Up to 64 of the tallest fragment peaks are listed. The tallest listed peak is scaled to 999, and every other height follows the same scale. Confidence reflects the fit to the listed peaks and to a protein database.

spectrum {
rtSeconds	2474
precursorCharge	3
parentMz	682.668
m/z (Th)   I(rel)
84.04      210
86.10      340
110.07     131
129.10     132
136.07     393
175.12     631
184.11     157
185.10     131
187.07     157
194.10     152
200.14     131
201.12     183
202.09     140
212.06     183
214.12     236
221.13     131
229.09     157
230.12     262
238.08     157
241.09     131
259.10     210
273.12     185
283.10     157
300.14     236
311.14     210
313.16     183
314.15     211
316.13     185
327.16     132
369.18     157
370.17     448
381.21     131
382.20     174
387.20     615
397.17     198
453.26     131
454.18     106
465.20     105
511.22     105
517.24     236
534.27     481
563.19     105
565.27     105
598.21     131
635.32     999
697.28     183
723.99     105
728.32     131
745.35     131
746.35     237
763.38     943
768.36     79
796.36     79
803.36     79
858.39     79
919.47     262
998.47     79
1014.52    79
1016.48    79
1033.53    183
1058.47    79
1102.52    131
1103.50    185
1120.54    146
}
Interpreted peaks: y1 +R 175.12; y3 +PD 387.20; y3++ 194.10; y4 +F 534.27; y5 +T 635.32; y6 +Q 763.38; y6++ 382.20; y8 +GV 919.47; y9 +N 1033.53; y9++ 517.24; y10 +S 1120.54; b2 +VN 214.12; y2-NH3 273.12; y3-H2O 369.18; y3-NH3 370.17; y3-H2O++ 185.10; y6-H2O 745.35; y6-NH3 746.35; y9-NH3 1016.48; y10-H2O 1102.52; y10-NH3 1103.50; b3-NH3 311.14; b5-NH3 511.22; b7-NH3 697.28; b8-NH3 796.36; internal EG 187.07; internal SN 202.09; internal NN 229.09; internal QT 230.12; internal EE 259.10; E-H2O immonium 84.04; L/I immonium 86.10
ID: VNNAEEGVLSNGVQTFPDR (confident)
PTMs: none | Formula: C86H136N26O32 | Calculated monoisotopic mass: 2044.9814 Da | Intensity explained: 66%

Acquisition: Peptides were produced with trypsin as the protease.